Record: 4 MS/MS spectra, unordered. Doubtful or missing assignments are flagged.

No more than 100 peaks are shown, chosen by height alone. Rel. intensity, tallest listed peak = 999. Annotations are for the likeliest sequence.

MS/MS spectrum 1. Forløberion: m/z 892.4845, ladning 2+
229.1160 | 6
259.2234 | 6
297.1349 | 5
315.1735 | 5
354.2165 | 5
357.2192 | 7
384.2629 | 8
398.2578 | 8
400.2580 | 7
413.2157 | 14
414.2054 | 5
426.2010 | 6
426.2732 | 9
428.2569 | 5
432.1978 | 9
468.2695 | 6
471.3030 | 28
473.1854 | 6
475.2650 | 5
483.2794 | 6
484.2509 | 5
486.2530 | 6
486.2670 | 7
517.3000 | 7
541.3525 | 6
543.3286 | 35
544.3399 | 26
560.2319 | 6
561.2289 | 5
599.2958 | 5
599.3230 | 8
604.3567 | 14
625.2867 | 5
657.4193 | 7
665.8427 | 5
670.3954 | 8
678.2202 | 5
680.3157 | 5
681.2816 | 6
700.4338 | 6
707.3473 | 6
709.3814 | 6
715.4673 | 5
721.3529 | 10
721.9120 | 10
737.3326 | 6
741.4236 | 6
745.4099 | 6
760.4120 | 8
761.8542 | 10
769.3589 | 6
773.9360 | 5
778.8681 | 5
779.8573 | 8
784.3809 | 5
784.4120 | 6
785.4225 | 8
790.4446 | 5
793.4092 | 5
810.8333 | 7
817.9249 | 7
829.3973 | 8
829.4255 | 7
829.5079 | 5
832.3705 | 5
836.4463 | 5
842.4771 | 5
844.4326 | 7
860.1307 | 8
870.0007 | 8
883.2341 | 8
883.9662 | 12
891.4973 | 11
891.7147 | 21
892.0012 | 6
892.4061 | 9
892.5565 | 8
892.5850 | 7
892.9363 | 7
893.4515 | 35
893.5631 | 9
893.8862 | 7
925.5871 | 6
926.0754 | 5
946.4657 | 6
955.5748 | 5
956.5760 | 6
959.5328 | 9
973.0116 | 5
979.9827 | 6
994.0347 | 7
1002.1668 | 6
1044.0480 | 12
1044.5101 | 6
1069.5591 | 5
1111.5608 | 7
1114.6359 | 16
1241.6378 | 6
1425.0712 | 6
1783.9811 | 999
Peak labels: 543.3286 = y(5) | 842.4771 = y(8) +ALD | 955.5748 = y(9) +L | 486.2670 = b(4) | 829.3973 = b(7) +LDD | 1241.6378 = b(11) | 315.1735 = y(3)-H2O | 413.2157 = y(4)-NH3 | 883.9662 = parent-NH3²⁺ | 956.5760 = y(9) M+1
Hits:
1. LRESLDDLALDIPSAR - 0.60

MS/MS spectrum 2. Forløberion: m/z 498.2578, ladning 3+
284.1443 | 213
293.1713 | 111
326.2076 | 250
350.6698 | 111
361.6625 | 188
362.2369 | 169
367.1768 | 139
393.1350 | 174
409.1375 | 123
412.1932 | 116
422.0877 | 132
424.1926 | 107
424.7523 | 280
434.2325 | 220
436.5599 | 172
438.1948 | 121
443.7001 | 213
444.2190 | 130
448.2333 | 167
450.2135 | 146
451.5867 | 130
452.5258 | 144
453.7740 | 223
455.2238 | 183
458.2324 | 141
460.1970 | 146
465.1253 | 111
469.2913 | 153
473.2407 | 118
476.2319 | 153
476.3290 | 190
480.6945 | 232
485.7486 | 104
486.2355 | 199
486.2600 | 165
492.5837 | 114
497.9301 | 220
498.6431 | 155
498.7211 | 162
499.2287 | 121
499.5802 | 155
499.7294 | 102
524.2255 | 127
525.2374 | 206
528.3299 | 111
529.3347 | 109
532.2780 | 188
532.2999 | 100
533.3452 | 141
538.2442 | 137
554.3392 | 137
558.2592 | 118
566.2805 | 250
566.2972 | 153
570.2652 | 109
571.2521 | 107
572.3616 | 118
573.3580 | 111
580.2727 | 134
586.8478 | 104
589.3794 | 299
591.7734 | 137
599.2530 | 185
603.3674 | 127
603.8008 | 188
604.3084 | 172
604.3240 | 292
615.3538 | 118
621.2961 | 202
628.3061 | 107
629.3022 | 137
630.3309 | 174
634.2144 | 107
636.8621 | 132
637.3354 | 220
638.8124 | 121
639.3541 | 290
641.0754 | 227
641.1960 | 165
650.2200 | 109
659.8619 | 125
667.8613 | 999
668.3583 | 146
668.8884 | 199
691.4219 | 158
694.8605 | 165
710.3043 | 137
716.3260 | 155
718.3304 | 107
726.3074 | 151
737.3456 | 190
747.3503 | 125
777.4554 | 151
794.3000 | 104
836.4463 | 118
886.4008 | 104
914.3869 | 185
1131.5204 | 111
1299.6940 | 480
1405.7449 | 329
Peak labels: 362.2369 = y(3) +SKK | 589.3794 = y(5) +NL | 777.4554 = y(7) +ST | 639.3541 = y(11)²⁺ | 667.8613 = y(12)²⁺ +G | 1405.7449 = y(13) +A | 716.3260 = b(7) | 1131.5204 = b(11) | 566.2805 = b(11)²⁺ | 630.3309 = y(11)-H2O²⁺ | 694.8605 = y(13)-NH3²⁺ | 570.2652 = b(6)-H2O | 571.2521 = b(6)-NH3 | 886.4008 = b(9)-H2O | 443.7001 = b(9)-H2O²⁺ | 492.5837 = parent-NH3³⁺ | 668.3583 = y(12)²⁺ M+1
Hits:
1. SAGDKEQSTNLSKK - 0.90

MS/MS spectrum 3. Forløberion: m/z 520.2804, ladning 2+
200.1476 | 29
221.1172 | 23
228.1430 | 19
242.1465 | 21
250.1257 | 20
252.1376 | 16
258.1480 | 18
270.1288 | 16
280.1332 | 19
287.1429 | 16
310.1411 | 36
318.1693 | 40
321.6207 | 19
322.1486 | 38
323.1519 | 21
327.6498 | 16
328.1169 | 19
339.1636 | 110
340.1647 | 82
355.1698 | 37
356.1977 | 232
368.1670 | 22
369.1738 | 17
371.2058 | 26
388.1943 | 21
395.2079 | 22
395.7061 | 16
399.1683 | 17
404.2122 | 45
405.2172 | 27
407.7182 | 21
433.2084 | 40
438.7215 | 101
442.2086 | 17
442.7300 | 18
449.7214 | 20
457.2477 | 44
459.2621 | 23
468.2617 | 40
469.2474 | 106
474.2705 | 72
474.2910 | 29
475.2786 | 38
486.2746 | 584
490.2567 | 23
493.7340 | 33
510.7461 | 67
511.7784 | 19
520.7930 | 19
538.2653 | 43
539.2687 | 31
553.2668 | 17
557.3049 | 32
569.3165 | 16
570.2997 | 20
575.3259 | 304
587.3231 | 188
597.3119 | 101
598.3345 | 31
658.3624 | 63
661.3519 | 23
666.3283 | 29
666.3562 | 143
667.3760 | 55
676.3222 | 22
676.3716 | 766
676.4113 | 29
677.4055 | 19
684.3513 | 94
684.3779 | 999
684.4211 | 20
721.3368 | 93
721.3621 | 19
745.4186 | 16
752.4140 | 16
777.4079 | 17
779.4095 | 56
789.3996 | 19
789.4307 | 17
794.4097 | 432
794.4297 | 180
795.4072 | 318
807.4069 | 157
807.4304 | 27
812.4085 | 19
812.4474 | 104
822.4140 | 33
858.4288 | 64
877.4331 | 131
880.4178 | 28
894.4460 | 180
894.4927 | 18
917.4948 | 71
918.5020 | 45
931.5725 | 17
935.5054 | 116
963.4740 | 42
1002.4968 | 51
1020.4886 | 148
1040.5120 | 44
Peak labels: 486.2746 = y(4) | 587.3231 = y(5) +T | 684.3779 = y(6) +P | 356.1977 = b(3) +NLQ | 258.1480 = y(2)-NH3 | 371.2058 = y(3)-H2O | 468.2617 = y(4)-H2O | 469.2474 = y(4)-NH3 | 569.3165 = y(5)-H2O | 570.2997 = y(5)-NH3 | 794.4297 = y(7)-H2O | 511.7784 = parent-NH3²⁺ | 340.1647 = int(PNQ) | 538.2653 = int(PTPNQ) | 539.2687 = int(PTPNQ) M+1
Hits:
1. NLQPTPNQK - 0.99

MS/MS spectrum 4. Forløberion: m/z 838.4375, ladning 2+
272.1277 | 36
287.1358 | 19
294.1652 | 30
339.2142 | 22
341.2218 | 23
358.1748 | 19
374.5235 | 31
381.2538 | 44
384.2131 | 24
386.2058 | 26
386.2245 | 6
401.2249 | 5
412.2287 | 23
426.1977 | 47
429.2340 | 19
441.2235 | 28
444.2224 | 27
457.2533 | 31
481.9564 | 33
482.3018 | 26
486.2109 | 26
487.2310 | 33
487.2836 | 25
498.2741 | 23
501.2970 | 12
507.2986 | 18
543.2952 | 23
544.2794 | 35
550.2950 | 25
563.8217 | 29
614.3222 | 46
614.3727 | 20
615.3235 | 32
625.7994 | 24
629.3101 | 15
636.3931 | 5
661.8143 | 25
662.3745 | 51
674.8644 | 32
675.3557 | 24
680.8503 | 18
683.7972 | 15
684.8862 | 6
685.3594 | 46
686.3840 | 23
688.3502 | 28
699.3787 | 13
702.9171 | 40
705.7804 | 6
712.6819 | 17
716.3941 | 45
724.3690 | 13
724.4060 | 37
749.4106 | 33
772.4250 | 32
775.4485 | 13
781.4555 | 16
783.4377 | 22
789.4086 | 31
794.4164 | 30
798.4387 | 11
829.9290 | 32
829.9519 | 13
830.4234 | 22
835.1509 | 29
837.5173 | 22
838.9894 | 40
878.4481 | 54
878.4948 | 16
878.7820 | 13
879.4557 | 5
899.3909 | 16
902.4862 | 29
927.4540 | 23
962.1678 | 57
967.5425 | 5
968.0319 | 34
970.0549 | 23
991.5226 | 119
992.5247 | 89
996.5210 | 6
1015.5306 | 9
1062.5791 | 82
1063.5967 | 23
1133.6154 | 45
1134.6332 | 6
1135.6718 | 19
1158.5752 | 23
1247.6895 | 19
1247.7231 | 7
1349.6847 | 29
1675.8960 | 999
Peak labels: 662.3745 = y(5) | 749.4106 = y(6) +S | 878.4481 = y(7) +E | 991.5226 = y(8) +I | 1062.5791 = y(9) +A | 1133.6154 = y(10) +A | 674.8644 = y(12)²⁺ +TN | 724.3690 = y(13)²⁺ +V | 429.2340 = b(4) | 614.3222 = b(6) +NA | 685.3594 = b(7) +A | 798.4387 = b(8) +I | 996.5210 = b(10)-H2O | 829.9290 = parent-NH3²⁺ | 1675.8960 = parent | 615.3235 = b(6) M+1 | 830.4234 = parent-NH3²⁺ M+1 | 879.4557 = y(7) M+1 | 992.5247 = y(8) M+1
Hits:
1. VEVTNAAIESLDKMR - 0.99

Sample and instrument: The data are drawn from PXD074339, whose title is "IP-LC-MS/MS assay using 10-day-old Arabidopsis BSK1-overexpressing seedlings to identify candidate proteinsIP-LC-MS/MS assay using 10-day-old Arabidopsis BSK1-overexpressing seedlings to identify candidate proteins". Biological source: Arabidopsis thaliana. Sample details: material: seedlings; time: 10 days; extract: anti-GFP immunoprecipitation. Enzymatic digestion was performed using trypsin. Spectra from timsTOF Pro, fragmentation method CID.